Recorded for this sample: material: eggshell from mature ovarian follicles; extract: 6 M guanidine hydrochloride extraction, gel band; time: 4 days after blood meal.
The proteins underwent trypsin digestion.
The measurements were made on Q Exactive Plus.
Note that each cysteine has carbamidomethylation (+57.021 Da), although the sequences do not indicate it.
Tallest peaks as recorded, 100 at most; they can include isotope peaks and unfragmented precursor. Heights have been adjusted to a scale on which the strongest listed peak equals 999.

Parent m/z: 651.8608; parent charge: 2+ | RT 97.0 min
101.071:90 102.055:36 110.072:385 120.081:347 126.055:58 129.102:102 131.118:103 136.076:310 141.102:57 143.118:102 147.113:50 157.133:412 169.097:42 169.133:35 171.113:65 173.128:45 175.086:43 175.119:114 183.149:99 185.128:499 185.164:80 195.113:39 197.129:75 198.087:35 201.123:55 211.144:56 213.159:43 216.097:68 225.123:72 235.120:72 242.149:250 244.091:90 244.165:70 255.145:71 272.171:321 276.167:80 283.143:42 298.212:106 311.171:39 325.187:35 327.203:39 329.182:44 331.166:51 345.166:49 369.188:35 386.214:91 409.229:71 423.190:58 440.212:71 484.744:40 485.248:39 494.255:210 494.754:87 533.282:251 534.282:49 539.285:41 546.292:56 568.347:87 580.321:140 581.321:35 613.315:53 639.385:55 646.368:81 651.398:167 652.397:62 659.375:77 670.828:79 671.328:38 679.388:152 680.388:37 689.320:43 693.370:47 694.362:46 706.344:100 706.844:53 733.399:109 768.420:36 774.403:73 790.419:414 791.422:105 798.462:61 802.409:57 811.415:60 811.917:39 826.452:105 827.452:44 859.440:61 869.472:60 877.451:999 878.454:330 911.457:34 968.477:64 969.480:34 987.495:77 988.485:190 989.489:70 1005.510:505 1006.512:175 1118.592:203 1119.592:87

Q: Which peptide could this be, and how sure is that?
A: AIIQSGSIFNPR 99%

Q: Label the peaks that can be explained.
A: 175.12 (y1 +R) | 272.17 (y2 +P) | 386.21 (y3 +N) | 533.28 (y4 +F) | 646.37 (y5 +I) | 733.40 (y6 +S) | 790.42 (y7 +G) | 877.45 (y8 +S) | 1005.51 (y9 +Q) | 1118.59 (y10 +I) | 185.13 (b2 +AI) | 298.21 (b3 +I) | 255.15 (y2-NH3) | 369.19 (y3-NH3) | 859.44 (y8-H2O) | 987.50 (y9-H2O) | 988.49 (y9-NH3) | 494.26 (y9-H2O^2) | 157.13 (a2) | 173.13 (int SI-CO) | 198.09 (int QS-H2O) | 201.12 (int SI) | 216.10 (int QS) | 242.15 (int IQ) | 311.17 (int IQS-H2O) | 329.18 (int IQS) | 101.07 (imm Q) | 120.08 (imm F) | 494.75 (y9-H2O^2 isotope) | 534.28 (y4 isotope) | 791.42 (y7 isotope) | 878.45 (y8 isotope) | 989.49 (y9-NH3 isotope) | 1006.51 (y9 isotope) | 1119.59 (y10 isotope)